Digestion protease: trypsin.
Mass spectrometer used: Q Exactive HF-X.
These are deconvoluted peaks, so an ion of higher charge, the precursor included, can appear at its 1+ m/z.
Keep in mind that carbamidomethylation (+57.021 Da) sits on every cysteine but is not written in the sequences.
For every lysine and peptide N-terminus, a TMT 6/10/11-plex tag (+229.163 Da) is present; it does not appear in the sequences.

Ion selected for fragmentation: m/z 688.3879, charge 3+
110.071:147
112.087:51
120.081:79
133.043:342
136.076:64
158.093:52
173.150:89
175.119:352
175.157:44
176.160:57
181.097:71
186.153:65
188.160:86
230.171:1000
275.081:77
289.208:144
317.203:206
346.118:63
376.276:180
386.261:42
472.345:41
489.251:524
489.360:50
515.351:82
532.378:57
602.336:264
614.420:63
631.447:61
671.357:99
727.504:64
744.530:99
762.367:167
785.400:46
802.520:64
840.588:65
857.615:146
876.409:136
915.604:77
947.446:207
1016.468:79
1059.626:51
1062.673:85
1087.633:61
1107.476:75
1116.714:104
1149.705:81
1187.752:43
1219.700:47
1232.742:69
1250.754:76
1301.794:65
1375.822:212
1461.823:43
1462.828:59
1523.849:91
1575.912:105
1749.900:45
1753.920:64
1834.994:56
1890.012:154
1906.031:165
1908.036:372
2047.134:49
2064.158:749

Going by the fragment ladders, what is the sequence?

The precursor ion at m/z 688.3879 carries charge 3+, so its neutral mass is 2062.142 Da.

y ladder (C-terminus first), start = water + proton (19.018):
y1 175.119: +156.101 = R
y2 532.378: +357.259 = K(+229.16)
y3 631.447: +99.069 = V
y4 744.530: +113.083 = L/I
y5 857.615: +113.085 = L/I
y7 1116.714: +259.099 = maybe C(+57.02) + V, or M + Q; order not shown
y8 1187.752: +71.038 = A
y9 1301.794: +114.042 = N
y10 1461.823: +160.029 = C(+57.02)
Mass difference, last y ion to MH+: 601.33 = possibly W + W, after taking off the terminal +229.16

Reading the b ions from the N-terminus, with a proton (1.007) as the start:
b1 317.203: +316.196 = S with the terminal +229.16
b3 489.251: +172.048 = maybe D + G; order not shown
b4 602.336: +113.085 = L/I
b5 762.367: +160.031 = C(+57.02)
b6 876.409: +114.042 = N
b7 947.446: +71.037 = A
b8 1107.476: +160.030 = C(+57.02)

From b 1107.476, y 857.615 and the neutral mass: 99.07 = V

The steps fix S<gap 172.048>LCNACVLLVKR, where a mass stands for residues that they leave open. Any L could be I.

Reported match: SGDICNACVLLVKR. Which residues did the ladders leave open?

172.048 = GD (calculated 172.048)
Whole peptide: calculated 2062.143 Da, measured 2062.142.

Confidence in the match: near certain
Fragment matches: 230.171 = tag ion | 489.251 = b(3) | 175.119 = y(1) | 133.043 = imm C(cam) | 602.336 = b(4) | 947.446 = b(7) | 317.203 = b(1) | 762.367 = b(5) | 857.615 = y(5) | 289.208 = a(1) | 876.409 = b(6) | 1116.714 = y(7) | 744.530 = y(4) | 515.351 = y(2)-NH3 | 1107.476 = b(8) | 1301.794 = y(9) | 840.588 = y(5)-NH3 | 727.504 = y(4)-NH3 | 614.420 = y(3)-NH3 | 346.118 = int. CNA | 631.447 = y(3) | 1462.828 = y(10) M+1 | 532.378 = y(2) | 158.093 = y(1)-NH3 | 112.087 = imm R-NH3 | 1187.752 = y(8) | 1461.823 = y(10)